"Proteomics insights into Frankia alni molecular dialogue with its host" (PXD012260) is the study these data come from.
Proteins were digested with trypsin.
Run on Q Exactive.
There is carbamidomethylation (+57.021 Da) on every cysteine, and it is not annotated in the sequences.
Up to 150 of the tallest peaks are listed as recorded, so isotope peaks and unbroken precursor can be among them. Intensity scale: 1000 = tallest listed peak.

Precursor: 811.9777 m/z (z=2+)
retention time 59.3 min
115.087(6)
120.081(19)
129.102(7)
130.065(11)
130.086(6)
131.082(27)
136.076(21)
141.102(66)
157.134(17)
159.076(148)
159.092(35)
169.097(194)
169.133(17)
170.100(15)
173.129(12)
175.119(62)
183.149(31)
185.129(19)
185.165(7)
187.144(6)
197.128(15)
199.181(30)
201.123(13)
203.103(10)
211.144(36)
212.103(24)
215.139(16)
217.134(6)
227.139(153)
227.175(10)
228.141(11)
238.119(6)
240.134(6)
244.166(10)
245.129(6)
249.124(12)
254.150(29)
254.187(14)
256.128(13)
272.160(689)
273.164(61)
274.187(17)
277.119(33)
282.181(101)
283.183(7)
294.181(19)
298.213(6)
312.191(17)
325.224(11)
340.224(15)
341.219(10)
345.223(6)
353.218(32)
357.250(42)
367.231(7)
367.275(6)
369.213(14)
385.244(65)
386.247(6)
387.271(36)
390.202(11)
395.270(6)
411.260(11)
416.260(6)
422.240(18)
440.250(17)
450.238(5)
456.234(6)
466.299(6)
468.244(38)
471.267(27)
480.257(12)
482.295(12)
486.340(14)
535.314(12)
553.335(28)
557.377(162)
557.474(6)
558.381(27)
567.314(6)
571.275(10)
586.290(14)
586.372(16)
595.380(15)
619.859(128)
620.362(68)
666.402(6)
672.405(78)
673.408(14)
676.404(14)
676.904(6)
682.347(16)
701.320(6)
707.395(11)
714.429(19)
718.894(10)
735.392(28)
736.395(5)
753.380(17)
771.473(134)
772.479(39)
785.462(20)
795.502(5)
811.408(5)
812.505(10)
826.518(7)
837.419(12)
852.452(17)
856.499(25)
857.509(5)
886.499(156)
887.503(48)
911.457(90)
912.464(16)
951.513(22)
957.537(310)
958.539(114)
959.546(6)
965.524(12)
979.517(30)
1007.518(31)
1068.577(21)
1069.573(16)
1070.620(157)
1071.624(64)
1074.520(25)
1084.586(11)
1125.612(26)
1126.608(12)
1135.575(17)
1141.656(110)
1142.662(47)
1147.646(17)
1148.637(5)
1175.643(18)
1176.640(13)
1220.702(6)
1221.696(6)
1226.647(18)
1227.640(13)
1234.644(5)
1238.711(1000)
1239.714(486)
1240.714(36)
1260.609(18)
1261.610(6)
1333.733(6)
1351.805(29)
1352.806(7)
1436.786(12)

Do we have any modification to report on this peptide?
No reportable modification.

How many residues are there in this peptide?
The peptide is 16 residues long.

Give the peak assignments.
131.08	a2
141.10	internal PA-28
157.13	internal AL-28
159.08	b2
169.10	internal PA
170.10	internal PA 13C
175.12	y1
183.15	internal LP-28
185.13	internal AL
199.18	internal LL-28
211.14	internal LP
227.18	internal LL
244.17	a3
254.15	b3-18
272.16	b3
273.16	b3 13C
274.19	y2
282.18	internal LPA
283.18	internal LPA 13C
298.21	internal ALL
353.22	internal PAIA
357.25	a4
367.23	b4-18
385.24	b4
386.25	b4 13C
387.27	y3
468.24	internal PAIAD
482.30	b5
486.34	y4
553.34	b6
557.38	y5
558.38	y5 13C
567.31	internal PAIADV
619.86	y12^2+
620.36	y12^2+ 13C
672.41	y6
673.41	y6 13C
676.40	y13^2+
676.90	y13^2+ 13C
771.47	y7
772.48	y7 13C
886.50	y8
887.50	y8 13C
957.54	y9
958.54	y9 13C
959.55	y9 13C2
1070.62	y10
1071.62	y10 13C
1141.66	y11
1142.66	y11 13C
1220.70	y12-18
1221.70	y12-18 13C
1238.71	y12
1239.71	y12 13C
1240.71	y12 13C2
1351.81	y13
1352.81	y13 13C

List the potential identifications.
SALLPAIADVDAVIVR (0.99)

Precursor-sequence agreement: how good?
m/z calculated: 811.9774. Resulting error: +0.3 ppm.

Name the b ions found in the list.
b2, b3, b4, b5 and b6.

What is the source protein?
D-3-phosphoglycerate dehydrogenase (serA, Q0RDI9), residues 33 to 48.